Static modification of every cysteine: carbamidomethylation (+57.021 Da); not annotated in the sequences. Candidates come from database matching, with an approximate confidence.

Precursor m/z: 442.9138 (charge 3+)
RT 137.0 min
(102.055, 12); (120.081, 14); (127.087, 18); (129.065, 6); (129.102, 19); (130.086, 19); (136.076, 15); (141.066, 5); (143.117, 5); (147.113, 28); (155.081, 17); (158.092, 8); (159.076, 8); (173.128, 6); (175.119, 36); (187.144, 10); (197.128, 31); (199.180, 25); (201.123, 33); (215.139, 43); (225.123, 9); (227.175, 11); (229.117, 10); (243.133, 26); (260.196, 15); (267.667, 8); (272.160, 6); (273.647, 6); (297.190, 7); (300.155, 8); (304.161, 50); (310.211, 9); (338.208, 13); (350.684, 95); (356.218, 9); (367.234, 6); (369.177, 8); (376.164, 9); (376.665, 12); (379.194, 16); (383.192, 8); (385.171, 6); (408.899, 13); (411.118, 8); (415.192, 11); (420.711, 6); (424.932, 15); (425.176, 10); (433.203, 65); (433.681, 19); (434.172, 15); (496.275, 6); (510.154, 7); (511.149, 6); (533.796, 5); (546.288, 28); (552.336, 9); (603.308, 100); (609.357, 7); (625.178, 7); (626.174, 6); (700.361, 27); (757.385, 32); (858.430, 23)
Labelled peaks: 175.119 y1, 304.161 y2, 433.203 y3, 546.288 y4, 273.647 y4++, 603.308 y5, 700.361 y6, 350.684 y6++, 757.385 y7, 379.194 y7++, 858.430 y8, 243.133 b2, 356.218 b3, 158.092 y1-NH3, 415.192 y3-H2O, 420.711 y8-H2O++, 533.796 y10-H2O++, 225.123 b2-H2O, 338.208 b3-H2O, 552.336 b5-H2O, 609.357 b6-H2O, 102.055 a1, 215.139 a2, 127.087 int GP-CO, 141.066 int TG-H2O, 155.081 int GP, 159.076 int TG, 199.180 int LL-CO, 227.175 int LL, 272.160 int LTG, 300.155 int GLE
Proposed sequence: ELLLTGPGLEER
Match confidence: high
Could also be: none found
Modified residues: none
Calculated mass: 1325.7191 Da
Share of listed intensity explained: 65%
Protein: Leucine-rich repeat-containing protein 47 (LRRC47, Q8N1G4)
Order not shown by the fragments: E1-L2

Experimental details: Sample source (organism): Homo sapiens. Experimental condition: material: colorectal tissue, microdissected cells (FFPE); clinical group: normal mucosa. Proteolysis was carried out with trypsin. The method of fragmentation was HCD.